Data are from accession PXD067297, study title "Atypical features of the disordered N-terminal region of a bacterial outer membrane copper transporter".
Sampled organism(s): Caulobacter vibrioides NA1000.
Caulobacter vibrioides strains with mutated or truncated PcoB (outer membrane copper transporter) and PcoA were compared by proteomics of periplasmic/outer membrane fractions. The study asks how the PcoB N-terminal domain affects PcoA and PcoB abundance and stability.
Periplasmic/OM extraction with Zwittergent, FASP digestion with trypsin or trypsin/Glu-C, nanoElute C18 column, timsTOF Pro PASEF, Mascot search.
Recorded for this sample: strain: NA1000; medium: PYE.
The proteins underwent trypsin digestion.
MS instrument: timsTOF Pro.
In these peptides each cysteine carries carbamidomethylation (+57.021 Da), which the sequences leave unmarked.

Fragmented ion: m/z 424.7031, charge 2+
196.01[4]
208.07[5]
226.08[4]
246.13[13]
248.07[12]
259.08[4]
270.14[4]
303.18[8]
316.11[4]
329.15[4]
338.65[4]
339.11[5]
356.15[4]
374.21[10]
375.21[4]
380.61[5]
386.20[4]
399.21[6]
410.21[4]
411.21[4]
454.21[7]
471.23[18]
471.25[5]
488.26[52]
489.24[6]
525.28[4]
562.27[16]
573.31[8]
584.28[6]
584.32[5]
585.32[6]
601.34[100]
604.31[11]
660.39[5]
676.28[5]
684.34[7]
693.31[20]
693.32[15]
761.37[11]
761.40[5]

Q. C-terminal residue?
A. R = arginine.

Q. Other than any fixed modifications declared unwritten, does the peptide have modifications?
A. No, nothing to report.

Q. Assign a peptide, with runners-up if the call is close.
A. SCLNAGAR
Probability correct: 99%

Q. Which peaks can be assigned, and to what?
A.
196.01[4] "?"
208.07[5] "?"
226.08[4] "?"
246.13[13] "?"
248.07[12] "b2"
259.08[4] "?"
270.14[4] "?"
303.18[8] "y3"
316.11[4] "?"
329.15[4] "?"
338.65[4] "?"
339.11[5] "?"
356.15[4] "?"
374.21[10] "y4"
375.21[4] "?"
380.61[5] "?"
386.20[4] "?"
399.21[6] "?"
410.21[4] "?"
411.21[4] "?"
454.21[7] "?"
471.23[18] "y5-NH3"
471.25[5] "?"
488.26[52] "y5"
489.24[6] "?"
525.28[4] "?"
562.27[16] "?"
573.31[8] "?"
584.28[6] "?"
584.32[5] "y6-NH3"
585.32[6] "?"
601.34[100] "y6"
604.31[11] "?"
660.39[5] "?"
676.28[5] "?"
684.34[7] "?"
693.31[20] "?"
693.32[15] "?"
761.37[11] "y7"
761.40[5] "?"

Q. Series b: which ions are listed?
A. b2.